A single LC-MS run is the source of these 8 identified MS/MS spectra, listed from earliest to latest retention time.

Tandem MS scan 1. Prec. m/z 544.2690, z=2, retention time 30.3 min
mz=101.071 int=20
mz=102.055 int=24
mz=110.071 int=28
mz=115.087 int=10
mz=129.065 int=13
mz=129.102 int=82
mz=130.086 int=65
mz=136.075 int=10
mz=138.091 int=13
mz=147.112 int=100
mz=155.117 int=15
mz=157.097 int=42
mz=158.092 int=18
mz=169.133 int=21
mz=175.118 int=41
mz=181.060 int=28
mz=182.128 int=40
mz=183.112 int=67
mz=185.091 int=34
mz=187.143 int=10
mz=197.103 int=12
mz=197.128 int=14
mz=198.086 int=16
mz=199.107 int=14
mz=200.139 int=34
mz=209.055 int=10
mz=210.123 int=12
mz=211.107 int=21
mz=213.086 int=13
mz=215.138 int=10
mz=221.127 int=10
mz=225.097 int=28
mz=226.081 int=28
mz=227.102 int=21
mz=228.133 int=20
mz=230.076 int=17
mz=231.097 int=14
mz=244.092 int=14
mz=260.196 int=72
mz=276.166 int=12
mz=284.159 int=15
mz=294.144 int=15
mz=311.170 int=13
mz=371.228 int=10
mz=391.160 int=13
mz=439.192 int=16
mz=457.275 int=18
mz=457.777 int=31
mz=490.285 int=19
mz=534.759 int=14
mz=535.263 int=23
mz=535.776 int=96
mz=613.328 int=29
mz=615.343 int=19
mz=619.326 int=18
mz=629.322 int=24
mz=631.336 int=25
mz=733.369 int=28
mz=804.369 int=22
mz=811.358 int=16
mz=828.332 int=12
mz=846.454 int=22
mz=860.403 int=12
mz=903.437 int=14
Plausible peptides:
1) SPVNDEADIK [90%]
Theoretical neutral mass: 1086.5193 Da
Bonds covered: 4 of 9
Species: Brugia malayi
Assignments:
imm E	102.055
y1-H2O+	129.102
y1-NH3+	130.086
y1+	147.112
a2+	157.097
b2+	185.091
y2+	260.196
b3+	284.159
internal-PVN	311.170
precursor-H2O++	535.263
y7+	804.369
b8+	828.332
y8+	903.437
Looks chimeric with: QNLNETEIK (2+), giving y4+ 490.285, y5+ 619.326, y6+ 733.369, y7+ 846.454

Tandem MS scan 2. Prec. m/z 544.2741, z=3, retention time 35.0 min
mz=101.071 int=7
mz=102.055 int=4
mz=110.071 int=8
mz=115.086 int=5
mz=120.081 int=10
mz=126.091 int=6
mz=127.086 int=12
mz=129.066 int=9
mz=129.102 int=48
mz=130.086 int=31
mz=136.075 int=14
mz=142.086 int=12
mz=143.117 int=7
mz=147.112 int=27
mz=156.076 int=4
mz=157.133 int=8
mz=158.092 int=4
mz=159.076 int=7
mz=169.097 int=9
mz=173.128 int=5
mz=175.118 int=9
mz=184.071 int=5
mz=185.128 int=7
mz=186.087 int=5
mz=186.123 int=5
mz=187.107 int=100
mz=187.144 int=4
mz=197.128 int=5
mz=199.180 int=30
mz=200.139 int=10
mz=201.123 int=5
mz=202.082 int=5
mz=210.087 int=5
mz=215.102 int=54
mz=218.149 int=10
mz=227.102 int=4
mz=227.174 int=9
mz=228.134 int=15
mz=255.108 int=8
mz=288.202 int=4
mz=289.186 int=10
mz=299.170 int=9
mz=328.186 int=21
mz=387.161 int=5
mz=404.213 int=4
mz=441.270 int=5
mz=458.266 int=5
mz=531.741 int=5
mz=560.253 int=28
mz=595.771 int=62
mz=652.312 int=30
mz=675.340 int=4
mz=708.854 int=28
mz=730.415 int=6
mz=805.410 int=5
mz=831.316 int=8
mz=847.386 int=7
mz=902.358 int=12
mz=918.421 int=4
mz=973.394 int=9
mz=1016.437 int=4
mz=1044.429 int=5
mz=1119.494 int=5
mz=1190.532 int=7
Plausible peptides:
1) DVIIAGGSAGDRDDAAK [99%]
Theoretical neutral mass: 1629.7958 Da
Bonds covered: 12 of 16
Species: Brugia malayi
Assignments:
internal-AG-CO	101.071
internal-AG	129.066
y1-H2O+	129.102
y1-NH3+	130.086
y1+	147.112
internal-IA-CO	157.133
internal-SA	159.076
internal-GGS-H2O	184.071
internal-IA	185.128
internal-AGG	186.087
a2+	187.107
internal-II-CO	199.180
y2-H2O+	200.139
y2-NH3+	201.123
internal-GGS	202.082
b2+	215.102
y2+	218.149
internal-II	227.174
y3+	289.186
internal-IAGG	299.170
b3+	328.186
internal-DRD	387.161
y4+	404.213
b4+	441.270
y11++	531.741
y12++	560.253
y13++	595.771
y14++	652.312
y6+	675.340
y15++	708.854
y8+	847.386
y9+	918.421
y12+	1119.494
y13+	1190.532

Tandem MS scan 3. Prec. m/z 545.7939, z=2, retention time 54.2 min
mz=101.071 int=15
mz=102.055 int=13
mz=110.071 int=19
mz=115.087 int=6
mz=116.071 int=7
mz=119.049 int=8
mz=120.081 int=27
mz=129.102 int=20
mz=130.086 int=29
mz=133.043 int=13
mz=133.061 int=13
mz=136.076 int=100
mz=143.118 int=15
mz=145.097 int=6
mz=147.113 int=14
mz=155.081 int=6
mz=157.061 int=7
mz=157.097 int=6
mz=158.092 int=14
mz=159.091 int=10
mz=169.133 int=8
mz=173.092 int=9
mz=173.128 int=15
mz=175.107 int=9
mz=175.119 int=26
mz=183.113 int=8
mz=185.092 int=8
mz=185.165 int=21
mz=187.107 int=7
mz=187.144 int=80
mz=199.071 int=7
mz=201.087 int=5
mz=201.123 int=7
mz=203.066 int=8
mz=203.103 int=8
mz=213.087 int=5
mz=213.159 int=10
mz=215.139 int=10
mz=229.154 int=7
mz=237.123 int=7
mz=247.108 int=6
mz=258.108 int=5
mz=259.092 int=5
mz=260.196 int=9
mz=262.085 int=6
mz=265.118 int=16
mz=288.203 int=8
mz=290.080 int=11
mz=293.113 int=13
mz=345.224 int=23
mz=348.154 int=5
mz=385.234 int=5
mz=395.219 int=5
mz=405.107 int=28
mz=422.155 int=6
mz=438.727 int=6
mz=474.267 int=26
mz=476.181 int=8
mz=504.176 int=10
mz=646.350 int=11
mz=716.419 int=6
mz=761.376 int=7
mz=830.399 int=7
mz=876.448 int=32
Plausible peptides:
1) TLC[+57.0215]EDVIIK [98%]
Theoretical neutral mass: 1089.5740 Da
Bonds covered: 4 of 8
Species: Brugia malayi
Assignments:
imm E	102.055
y1-H2O+	129.102
y1-NH3+	130.086
imm C(cam)	133.043
y1+	147.113
a2+	187.144
b2+	215.139
y2+	260.196
internal-C[+57.0215]ED	405.107
y7++	438.727
internal-C[+57.0215]EDV	504.176
y6+	716.419
y7+	876.448
Looks chimeric with: TTYEEYSDTAEGLR (3+), giving y1+ 175.119, b2+ 203.103, y2+ 288.203, y3+ 345.224, y4+ 474.267, y6+ 646.350, y7+ 761.376

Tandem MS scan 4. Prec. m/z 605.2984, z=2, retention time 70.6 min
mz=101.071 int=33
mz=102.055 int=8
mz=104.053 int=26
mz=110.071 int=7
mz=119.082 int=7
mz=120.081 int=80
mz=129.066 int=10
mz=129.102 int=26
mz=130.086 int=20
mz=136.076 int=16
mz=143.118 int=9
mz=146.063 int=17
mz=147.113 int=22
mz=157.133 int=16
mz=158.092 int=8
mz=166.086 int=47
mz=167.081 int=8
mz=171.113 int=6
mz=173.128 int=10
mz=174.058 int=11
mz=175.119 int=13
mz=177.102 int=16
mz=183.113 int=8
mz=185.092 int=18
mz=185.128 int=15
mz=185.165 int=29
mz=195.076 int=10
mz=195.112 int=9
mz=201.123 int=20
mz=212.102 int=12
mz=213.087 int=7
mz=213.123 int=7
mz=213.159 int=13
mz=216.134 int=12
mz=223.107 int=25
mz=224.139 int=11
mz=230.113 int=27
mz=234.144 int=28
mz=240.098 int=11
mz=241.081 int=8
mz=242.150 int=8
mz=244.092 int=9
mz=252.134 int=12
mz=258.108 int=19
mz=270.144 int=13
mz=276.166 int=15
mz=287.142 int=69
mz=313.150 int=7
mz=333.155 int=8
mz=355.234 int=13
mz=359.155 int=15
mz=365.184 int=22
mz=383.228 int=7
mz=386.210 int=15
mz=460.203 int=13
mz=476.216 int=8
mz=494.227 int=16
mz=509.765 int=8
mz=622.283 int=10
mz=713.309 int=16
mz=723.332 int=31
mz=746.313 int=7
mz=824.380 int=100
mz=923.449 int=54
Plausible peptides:
1) [+42.0106]-MIVTTQEMSK [99%]
Theoretical neutral mass: 1208.5781 Da
Bonds covered: 9 of 9
Species: Brugia malayi
Assignments:
imm Q	101.071
imm E	102.055
imm M	104.053
y1-H2O+	129.102
y1-NH3+	130.086
a1+	146.063
y1+	147.113
b1+	174.058
y2-H2O+	216.134
y2+	234.144
b2+	287.142
internal-TQE	359.155
y3+	365.184
b3+	386.210
internal-TTQE	460.203
y4-H2O+	476.216
y4+	494.227
y9-H2O++	509.765
y5+	622.283
y6+	723.332
y7+	824.380
y8+	923.449

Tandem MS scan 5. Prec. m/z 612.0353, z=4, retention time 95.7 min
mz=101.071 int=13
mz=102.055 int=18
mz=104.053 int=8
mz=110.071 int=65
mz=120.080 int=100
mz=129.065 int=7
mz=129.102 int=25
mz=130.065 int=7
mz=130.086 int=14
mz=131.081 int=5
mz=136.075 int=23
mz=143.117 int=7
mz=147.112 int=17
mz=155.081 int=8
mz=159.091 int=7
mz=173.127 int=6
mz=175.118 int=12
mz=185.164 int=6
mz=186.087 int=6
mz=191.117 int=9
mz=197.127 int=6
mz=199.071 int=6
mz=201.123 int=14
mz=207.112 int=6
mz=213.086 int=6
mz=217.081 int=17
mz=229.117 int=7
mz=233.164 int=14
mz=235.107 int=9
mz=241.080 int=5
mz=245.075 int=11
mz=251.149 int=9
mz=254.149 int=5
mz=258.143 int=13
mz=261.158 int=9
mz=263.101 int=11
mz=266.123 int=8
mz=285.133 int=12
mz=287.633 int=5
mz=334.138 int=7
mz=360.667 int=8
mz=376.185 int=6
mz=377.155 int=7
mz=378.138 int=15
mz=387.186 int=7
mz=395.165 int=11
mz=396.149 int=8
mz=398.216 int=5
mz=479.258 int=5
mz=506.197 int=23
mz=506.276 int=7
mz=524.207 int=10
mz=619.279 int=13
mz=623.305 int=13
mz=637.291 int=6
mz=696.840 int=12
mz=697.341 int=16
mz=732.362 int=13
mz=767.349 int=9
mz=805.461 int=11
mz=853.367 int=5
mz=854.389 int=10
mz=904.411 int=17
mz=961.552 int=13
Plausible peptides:
1) EEHQLTDEAFDILHFSQEEK [99%]
Theoretical neutral mass: 2444.1132 Da
Bonds covered: 11 of 19
Assignments:
imm Q	101.071
a1+	102.055
imm H	110.071
imm F	120.080
y1-H2O+	129.102
y1-NH3+	130.086
y1+	147.112
internal-TD-H2O	199.071
internal-DI-CO	201.123
internal-FS-CO	207.112
internal-TD	217.081
internal-DI	229.117
internal-FS	235.107
b2-H2O+	241.080
internal-DE	245.075
internal-LH	251.149
y2-H2O+	258.143
internal-FD	263.101
internal-HQ	266.123
internal-HF	285.133
internal-AFD	334.138
b6-H2O++	360.667
internal-FDI	376.185
internal-EHQ-H2O	377.155
b3-H2O+	378.138
y3-H2O+	387.186
internal-EHQ	395.165
b3+	396.149
internal-LHF	398.216
internal-DILH	479.258
b4-H2O+	506.197
b4+	524.207
b5-H2O+	619.279
y10++	623.305
b5+	637.291
y11++	696.840
y11++ isotope	697.341
y12++	732.362
y6+	767.349
b7+	853.367
y14++	854.389
y7+	904.411

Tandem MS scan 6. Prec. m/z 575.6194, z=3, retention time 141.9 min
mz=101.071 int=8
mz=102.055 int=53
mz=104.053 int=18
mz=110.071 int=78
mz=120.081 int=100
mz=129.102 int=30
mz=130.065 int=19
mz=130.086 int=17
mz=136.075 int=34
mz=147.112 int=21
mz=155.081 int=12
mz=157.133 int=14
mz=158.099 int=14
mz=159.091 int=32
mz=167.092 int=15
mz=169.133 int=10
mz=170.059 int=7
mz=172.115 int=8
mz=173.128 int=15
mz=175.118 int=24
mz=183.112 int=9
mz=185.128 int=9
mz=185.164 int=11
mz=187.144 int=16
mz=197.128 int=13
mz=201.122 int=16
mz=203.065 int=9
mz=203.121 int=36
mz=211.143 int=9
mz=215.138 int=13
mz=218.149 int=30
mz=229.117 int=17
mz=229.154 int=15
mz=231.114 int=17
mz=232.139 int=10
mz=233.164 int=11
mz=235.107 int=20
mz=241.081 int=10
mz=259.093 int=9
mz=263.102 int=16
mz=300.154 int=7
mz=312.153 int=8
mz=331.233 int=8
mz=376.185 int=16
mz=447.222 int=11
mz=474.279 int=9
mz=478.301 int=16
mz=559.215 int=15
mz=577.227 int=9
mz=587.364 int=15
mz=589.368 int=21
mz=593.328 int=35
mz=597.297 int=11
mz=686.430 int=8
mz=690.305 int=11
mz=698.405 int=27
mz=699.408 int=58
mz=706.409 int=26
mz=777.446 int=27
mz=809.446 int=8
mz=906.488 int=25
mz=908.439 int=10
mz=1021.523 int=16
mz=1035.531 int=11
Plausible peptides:
1) MVGSDSLEEAIDFLAK [99%]
Theoretical neutral mass: 1723.8339 Da
Bonds covered: 11 of 15
Species: Brugia malayi
Assignments:
imm E	102.055
imm M	104.053
imm F	120.081
y1-H2O+	129.102
y1-NH3+	130.086
y1+	147.112
y2-NH3+	201.122
a2+	203.121
y2+	218.149
b2+	231.114
internal-AID	300.154
y3+	331.233
internal-IDF	376.185
internal-AIDF	447.222
y4+	478.301
b6-H2O+	559.215
b6+	577.227
y5+	593.328
b7+	690.305
y6+	706.409
y7+	777.446
y8+	906.488
y9+	1035.531

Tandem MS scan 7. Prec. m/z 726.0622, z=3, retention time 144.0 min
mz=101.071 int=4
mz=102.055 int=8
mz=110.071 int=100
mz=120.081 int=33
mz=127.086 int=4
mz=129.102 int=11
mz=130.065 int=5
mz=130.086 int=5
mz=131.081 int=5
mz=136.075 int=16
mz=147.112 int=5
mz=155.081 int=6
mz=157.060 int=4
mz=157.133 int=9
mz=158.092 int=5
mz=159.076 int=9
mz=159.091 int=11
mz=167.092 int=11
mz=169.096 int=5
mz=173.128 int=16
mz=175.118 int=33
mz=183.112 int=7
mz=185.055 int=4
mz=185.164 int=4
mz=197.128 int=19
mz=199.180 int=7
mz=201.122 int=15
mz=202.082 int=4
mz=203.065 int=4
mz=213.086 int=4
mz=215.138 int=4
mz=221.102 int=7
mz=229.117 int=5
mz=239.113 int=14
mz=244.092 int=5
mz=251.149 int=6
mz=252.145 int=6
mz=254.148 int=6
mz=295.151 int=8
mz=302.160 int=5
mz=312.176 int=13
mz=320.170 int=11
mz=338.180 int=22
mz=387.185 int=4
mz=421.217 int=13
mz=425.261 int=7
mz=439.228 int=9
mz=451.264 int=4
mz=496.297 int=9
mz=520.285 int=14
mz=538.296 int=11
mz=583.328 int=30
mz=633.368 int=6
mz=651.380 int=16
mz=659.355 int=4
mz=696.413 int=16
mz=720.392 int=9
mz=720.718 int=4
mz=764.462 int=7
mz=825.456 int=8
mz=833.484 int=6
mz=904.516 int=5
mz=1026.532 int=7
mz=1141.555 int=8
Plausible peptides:
1) SLHTVLISALDSNELSAIHR [99%]
Theoretical neutral mass: 2175.1648 Da
Bonds covered: 15 of 19
Species: Brugia malayi
Assignments:
imm E	102.055
imm H	110.071
internal-SA-CO	131.081
y1-NH3+	158.092
internal-SA	159.076
a2+	173.128
y1+	175.118
b2-H2O+	183.112
internal-DS-H2O	185.055
b2+	201.122
internal-SN	202.082
internal-DS	203.065
internal-HT-H2O	221.102
internal-LD	229.117
internal-HT	239.113
internal-NE	244.092
internal-LH	251.149
y2-NH3+	295.151
y2+	312.176
b3-H2O+	320.170
b3+	338.180
internal-SALD	387.185
b4-H2O+	421.217
y3+	425.261
b4+	439.228
internal-LHTV	451.264
y4+	496.297
b5-H2O+	520.285
b5+	538.296
y5+	583.328
b6-H2O+	633.368
b6+	651.380
y18+++	659.355
y6+	696.413
b7+	764.462
y7+	825.456
b8-H2O+	833.484
b9-H2O+	904.516
y9+	1026.532
y10+	1141.555

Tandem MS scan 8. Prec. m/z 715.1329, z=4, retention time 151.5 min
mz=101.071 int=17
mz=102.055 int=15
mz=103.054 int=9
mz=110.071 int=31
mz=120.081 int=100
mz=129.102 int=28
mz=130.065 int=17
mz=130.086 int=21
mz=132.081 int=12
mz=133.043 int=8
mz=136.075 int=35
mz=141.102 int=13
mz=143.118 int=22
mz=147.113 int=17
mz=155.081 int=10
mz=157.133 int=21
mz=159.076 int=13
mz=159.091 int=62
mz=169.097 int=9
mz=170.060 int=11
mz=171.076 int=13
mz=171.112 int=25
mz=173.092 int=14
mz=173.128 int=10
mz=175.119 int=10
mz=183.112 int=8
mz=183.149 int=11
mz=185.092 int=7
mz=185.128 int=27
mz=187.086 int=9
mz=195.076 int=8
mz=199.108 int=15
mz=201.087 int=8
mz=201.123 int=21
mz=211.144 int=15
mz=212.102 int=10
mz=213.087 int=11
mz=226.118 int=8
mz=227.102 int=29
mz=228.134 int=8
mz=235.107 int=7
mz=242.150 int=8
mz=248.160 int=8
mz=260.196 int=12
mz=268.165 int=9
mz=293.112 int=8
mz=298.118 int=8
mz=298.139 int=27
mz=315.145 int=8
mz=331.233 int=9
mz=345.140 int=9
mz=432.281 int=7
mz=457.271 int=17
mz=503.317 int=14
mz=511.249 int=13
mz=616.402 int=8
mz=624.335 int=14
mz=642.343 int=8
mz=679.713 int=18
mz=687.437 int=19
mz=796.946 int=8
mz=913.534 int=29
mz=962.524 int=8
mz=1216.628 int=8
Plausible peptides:
1) LATGADLPLFGLGTWQSTDPEALATALK [90%]
Theoretical neutral mass: 2856.4909 Da
Bonds covered: 11 of 27
Assignments:
imm Q	101.071
imm E	102.055
imm F	120.081
y1-H2O+	129.102
y1-NH3+	130.086
internal-GL-CO	143.118
y1+	147.113
internal-AT-H2O	155.081
a2+	157.133
internal-TG	159.076
imm W	159.091
internal-GL	171.112
internal-AT	173.092
internal-LP-CO	183.149
internal-DP-CO	185.092
b2+	185.128
internal-PE-CO	199.108
internal-EA	201.087
internal-LP	211.144
internal-DP	213.087
internal-PE	227.102
internal-GLG	228.134
y2+	260.196
b3-H2O+	268.165
internal-PEA	298.139
internal-WQ	315.145
y3+	331.233
internal-TGAD	345.140
y4+	432.281
y9++	457.271
y5+	503.317
b6-H2O+	511.249
y6+	616.402
b7-H2O+	624.335
b7+	642.343
y7+	687.437
y9+	913.534
y12+	1216.628

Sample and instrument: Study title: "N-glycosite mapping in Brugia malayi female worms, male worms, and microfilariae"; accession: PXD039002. Species: Brugia malayi. The sample: material: microfilariae; time: microfilariae; treatment: PNGase F deglycosylation in 18O water; extract: total tryptic peptides (no enrichment). Digestion: trypsin. The fragmentation method was HCD, and the measurements were made on Q Exactive.